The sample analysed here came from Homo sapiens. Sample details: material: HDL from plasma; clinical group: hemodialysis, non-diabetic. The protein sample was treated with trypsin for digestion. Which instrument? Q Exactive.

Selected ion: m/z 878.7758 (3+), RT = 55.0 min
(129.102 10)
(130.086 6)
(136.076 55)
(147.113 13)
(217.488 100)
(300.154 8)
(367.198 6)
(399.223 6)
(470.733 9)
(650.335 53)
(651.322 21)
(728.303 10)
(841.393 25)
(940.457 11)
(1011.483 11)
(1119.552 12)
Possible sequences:
* PETEEAALVAIDYINQNLPWGYK (90%)
PTMs: none | Precursor error: +1.6 ppm | Backbone bonds with an ion: 8 of 22 | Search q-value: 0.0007 | Source protein: Alpha-2-HS-glycoprotein (AHSG, P02765) | Protein positions: 35-57 | Protein's organism: Homo sapiens | Order taken from the database: P1-A7, I11-I14, N15-L18, P19-W20, G21-Y22
Fragment matches:
* 147.11 = y1
* 367.20 = y3
* 650.34 = y5
* 1119.55 = y9
* 728.30 = b7
* 841.39 = b8
* 940.46 = b9
* 1011.48 = b10
* 129.10 = y1-18
* 130.09 = y1-17
* 300.15 = a3
* 399.22 = internal-VAID
* 136.08 = immonium Y